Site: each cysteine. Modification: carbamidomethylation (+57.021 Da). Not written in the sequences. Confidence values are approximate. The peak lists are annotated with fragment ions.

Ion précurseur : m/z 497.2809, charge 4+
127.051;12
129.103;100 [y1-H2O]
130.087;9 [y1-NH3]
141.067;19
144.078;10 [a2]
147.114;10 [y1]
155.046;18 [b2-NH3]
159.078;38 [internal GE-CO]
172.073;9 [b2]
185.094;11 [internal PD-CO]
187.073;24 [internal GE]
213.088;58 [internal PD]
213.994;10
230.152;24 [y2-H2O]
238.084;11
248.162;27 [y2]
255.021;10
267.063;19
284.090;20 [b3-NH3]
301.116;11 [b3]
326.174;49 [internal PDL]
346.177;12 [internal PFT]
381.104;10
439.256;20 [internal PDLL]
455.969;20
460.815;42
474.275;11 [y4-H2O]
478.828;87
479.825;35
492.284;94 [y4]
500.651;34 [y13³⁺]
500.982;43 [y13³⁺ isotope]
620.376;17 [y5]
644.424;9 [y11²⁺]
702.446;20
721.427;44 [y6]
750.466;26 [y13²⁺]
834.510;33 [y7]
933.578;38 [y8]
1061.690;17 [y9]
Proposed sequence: NGEDAPDLLKVITKPFTK
ID confidence: 0.99
Molecular formula: C90H148N22O28; Calculated monoisotopic mass: 1985.0833 Da; Intensity explained: 73%; Backbone bonds with an ion: 12 of 17; Protein match: Sodium-dependent phosphate transport protein 2B (SLC34A2, O95436); Location: 256-273; Organism: Homo sapiens

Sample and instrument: Sample source (organism): Homo sapiens. Cleavage enzyme: trypsin. Fragmentation used: HCD.